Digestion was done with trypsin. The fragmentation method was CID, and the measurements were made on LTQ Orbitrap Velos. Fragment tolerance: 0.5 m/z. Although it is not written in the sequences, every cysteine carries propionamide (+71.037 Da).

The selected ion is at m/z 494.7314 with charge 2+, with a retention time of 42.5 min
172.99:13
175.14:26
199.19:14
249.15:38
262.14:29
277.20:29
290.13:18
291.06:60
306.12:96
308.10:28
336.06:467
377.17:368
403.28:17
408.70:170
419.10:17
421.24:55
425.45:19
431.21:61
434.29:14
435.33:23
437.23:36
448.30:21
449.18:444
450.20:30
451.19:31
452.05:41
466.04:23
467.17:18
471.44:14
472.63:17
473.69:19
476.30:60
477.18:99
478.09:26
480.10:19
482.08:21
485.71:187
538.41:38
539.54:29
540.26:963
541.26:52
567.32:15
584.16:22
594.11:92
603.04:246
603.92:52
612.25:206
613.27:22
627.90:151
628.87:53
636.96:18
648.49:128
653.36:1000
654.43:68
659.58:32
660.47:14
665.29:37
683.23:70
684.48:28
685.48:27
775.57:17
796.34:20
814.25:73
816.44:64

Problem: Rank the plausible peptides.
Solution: DGYLYAMR (99%)

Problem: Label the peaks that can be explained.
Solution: 175.14: y1; 306.12: y2; 308.10: a3; 336.06: b3; 377.17: y3; 408.70: y6 2+; 431.21: b4-H2O; 437.23: y7 2+; 449.18: b4; 450.20: b4 isotope; 485.71: prec-H2O 2+; 540.26: y4; 541.26: y4 isotope; 594.11: b5-H2O; 612.25: b5; 613.27: b5 isotope; 653.36: y5; 654.43: y5 isotope; 665.29: b6-H2O; 683.23: b6; 796.34: b7-H2O; 814.25: b7; 816.44: y6